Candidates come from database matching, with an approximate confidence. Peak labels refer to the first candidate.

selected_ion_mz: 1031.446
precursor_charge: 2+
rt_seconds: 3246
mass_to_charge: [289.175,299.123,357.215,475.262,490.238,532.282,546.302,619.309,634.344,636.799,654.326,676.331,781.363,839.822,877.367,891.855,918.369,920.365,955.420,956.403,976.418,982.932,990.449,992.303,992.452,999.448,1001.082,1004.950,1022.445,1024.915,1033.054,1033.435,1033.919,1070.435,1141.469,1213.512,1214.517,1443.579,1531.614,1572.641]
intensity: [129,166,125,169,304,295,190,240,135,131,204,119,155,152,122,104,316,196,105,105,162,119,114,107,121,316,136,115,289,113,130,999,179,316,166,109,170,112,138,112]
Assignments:
y3 490.238
y5 781.363
y6 955.420
y7 1070.435
y8 1141.469
y11 1443.579
y15^2 918.369
b5 532.282
b6 619.309
b7 676.331
b10 992.452
b14 1572.641
p-64^2 999.448
p-18^2 1022.445
ID: LLGTM[+15.9949]SGC[+71.0371]AADC[+71.0371]QYWER (very high, 99%)
Mods: oxidation on M5, propionamide on C8 and propionamide on C12
Formula: C86H132N24O29S3
Intensity explained: 40%
Bonds covered: 9 of 16
Measured neutral mass: 2060.877 Da
Cleavage: one end was not made by the enzyme
Stretches of unproven order: G3-M5, C8-A9, Q13-Y14, W15-R17

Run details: Sample origin: Homo sapiens. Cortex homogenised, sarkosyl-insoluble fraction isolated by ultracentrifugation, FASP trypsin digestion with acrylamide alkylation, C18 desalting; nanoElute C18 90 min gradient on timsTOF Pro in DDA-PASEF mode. Sample conditions: material: cerebral cortex; clinical group: chronic traumatic encephalopathy; extract: sarkosyl-insoluble fraction. Enzyme used for proteolysis: trypsin. Measured on timsTOF Pro.